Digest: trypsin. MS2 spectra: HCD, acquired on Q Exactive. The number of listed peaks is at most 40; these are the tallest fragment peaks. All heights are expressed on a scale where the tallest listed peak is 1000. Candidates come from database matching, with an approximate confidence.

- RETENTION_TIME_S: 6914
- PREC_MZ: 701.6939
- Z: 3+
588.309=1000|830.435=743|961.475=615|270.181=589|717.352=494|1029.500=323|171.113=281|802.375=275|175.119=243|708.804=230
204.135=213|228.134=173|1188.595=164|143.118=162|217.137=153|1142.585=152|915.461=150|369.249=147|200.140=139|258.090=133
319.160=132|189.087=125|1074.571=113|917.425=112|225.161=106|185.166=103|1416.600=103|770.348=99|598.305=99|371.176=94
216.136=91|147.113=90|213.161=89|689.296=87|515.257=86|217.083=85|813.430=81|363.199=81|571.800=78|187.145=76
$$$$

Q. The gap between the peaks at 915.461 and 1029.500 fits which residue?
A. Taking the difference yields 114.039, in agreement with asparagine (N), residue mass 114.043.

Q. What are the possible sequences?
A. DTSKPC(cam)LINIMIEPQSTR
Probability correct: 99%
Close rivals: none

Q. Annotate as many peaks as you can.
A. 175.119 y1, 189.087 a2, 200.140 internal IN-CO, 216.136 internal SK, 217.083 b2, 228.134 internal IN, 258.090 internal PC(cam), 363.199 y3, 371.176 internal PC(cam)L, 515.257 b9 2+, 571.800 b10 2+, 588.309 y5, 598.305 internal PC(cam)LIN, 689.296 b6, 717.352 y6, 802.375 b7, 830.435 y7, 915.461 b8, 961.475 y8, 1029.500 b9, 1074.571 y9, 1142.585 b10, 1188.595 y10

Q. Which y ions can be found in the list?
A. y1, y3, y5, y6, y7, y8, y9 and y10.

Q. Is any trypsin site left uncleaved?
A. No missed sites.

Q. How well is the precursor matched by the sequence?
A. Theory gives m/z 701.6906; the error is then +4.7 ppm.